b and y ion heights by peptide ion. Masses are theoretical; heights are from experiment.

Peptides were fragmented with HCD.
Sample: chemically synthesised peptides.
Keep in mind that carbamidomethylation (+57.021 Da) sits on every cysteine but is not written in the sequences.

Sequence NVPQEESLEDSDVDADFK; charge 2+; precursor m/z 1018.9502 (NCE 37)
147.113 30 y1
214.119 12 b2
294.181 100 y2
409.208 26 y3
480.245 43 y4
595.272 38 y5
694.341 28 y6
809.368 11 y7
896.400 32 y8
1011.427 25 y9
1140.469 24 y10
1253.553 10 y11
1340.585 14 y12
1469.628 5 y13
1598.670 6 y14

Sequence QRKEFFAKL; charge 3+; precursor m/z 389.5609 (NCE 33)
132.102 100 y1
260.197 61 y2
271.656 9 b4 2+
285.167 34 b2
313.189 4 y5 2+
331.234 27 y3
345.190 11 b5 2+
413.262 38 b3
418.724 8 b6 2+
454.243 11 b7 2+
478.302 24 y4
518.290 17 b8 2+
542.305 41 b4
625.371 6 y5
689.373 33 b5
836.441 24 b6
907.478 35 b7

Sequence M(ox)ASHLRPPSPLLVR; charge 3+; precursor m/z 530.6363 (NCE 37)
175.119 35 y1
219.080 18 b2
274.187 4 y2
299.208 10 y5 2+
306.112 8 b3
356.682 4 b6 2+
387.271 11 y3
391.250 2 y7 2+
405.208 3 b7 2+
439.777 16 y8 2+
443.171 3 b4
497.250 2 b9 2+
500.355 8 y4
517.827 34 y9 2+
574.369 87 y10 2+
597.408 33 y5
602.319 5 b11 2+
642.899 78 y11 2+
658.861 2 b12 2+
684.440 8 y6
686.415 100 y12 2+
721.933 36 y13 2+
781.493 13 y7
878.546 46 y8

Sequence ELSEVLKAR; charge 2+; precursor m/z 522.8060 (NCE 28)
175.119 12 y1
243.134 17 b2
246.156 15 y2
293.705 5 y5 2+
330.166 3 b3
358.227 5 y6 2+
374.251 21 y3
401.743 48 y7 2+
458.285 18 y8 2+
459.209 6 b4
487.335 40 y4
558.277 3 b5
586.404 35 y5
715.446 20 y6
802.478 100 y7
870.493 4 b8
915.562 4 y8

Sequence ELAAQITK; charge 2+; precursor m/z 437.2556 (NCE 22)
147.113 18 y1
243.134 16 b2
245.155 2 y4 2+
248.160 30 y2
280.674 4 y5 2+
314.171 2 b3
316.192 46 y6 2+
361.245 30 y3
372.734 5 y7 2+
489.303 54 y4
560.340 59 y5
631.377 100 y6
744.461 2 y7

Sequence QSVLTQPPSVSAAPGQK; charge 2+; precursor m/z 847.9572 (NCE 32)
216.098 8 b2
275.171 1 y2
315.166 19 b3
428.250 4 b4
429.246 35 y4
471.256 1 y10 2+
500.283 9 y5
519.783 11 y11 2+
529.298 3 b5
571.320 4 y6
657.357 2 b6
658.352 9 y7
757.420 2 y8
844.452 4 y9
941.505 10 y10
1038.558 100 y11
1166.616 3 y12
1267.664 8 y13
1380.748 5 y14

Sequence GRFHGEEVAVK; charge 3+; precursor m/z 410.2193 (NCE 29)
147.113 34 y1
214.130 2 b2
246.181 9 y2
249.632 20 b4 2+
278.143 12 b5 2+
317.218 8 y3
342.664 23 b6 2+
361.198 2 b3
407.186 100 b7 2+
416.287 7 y4
434.730 2 y8 2+
456.720 69 b8 2+
492.238 42 b9 2+
498.257 10 b4
508.264 1 y9 2+
541.773 2 b10 2+
545.329 7 y5
555.279 2 b5
674.372 3 y6
684.321 3 b6
731.393 8 y7
813.364 10 b7
912.432 3 b8
983.469 11 b9

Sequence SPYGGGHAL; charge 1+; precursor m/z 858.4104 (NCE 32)
340.198 48 y3
397.219 19 y4
511.262 58 y6
519.220 19 b6
656.279 66 b7
674.326 38 y7
727.316 100 b8

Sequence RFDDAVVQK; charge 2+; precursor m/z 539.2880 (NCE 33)
147.113 24 y1
275.171 15 y2
303.138 1 b5 2+
304.177 1 b2
352.672 2 b6 2+
374.240 11 y3
419.204 10 b3
534.231 33 b4
544.345 6 y5
605.268 45 b5
704.336 100 b6
803.405 65 b7
931.463 20 b8

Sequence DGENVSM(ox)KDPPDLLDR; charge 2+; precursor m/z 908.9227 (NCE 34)
173.056 3 b2
175.119 14 y1
290.146 2 y2
302.098 8 b3
403.230 2 y3
416.141 10 b4
515.210 5 b5
516.314 17 y4
602.242 1 b6
631.341 5 y5
728.394 5 y6
825.446 100 y7
940.473 4 y8
992.399 2 b9
1068.568 2 y9
1302.636 2 y11

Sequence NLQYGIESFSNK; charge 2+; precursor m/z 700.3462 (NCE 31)
147.113 8 y1
228.134 53 b2
261.156 19 y2
348.188 39 y3
356.193 79 b3
495.256 22 y4
519.256 8 b4
522.753 1 y9 2+
576.278 3 b5
582.288 53 y5
586.783 2 y10 2+
689.362 1 b6
711.331 54 y6
824.415 15 y7
881.436 91 y8
1044.500 100 y9
1172.558 30 y10

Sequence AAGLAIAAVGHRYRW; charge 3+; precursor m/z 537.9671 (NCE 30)
143.081 18 b2
200.103 23 b3
313.187 11 b4
384.224 6 b5
437.725 1 y6 2+
487.259 2 y7 2+
522.778 8 y8 2+
558.297 34 y9 2+
614.839 49 y10 2+
650.357 100 y11 2+
706.899 9 y12 2+
735.410 62 y13 2+
770.928 7 y14 2+

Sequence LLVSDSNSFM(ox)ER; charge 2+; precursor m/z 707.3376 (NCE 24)
175.119 11 y1
227.175 97 b2
304.162 4 y2
326.244 20 b3
413.276 6 b4
528.303 4 b5
544.719 5 y9 2+
594.253 40 y10 2+
598.265 9 y4
615.335 3 b6
650.796 8 y11 2+
685.297 15 y5
799.340 9 y6
886.372 27 y7
1001.399 26 y8
1088.431 100 y9
1187.500 62 y10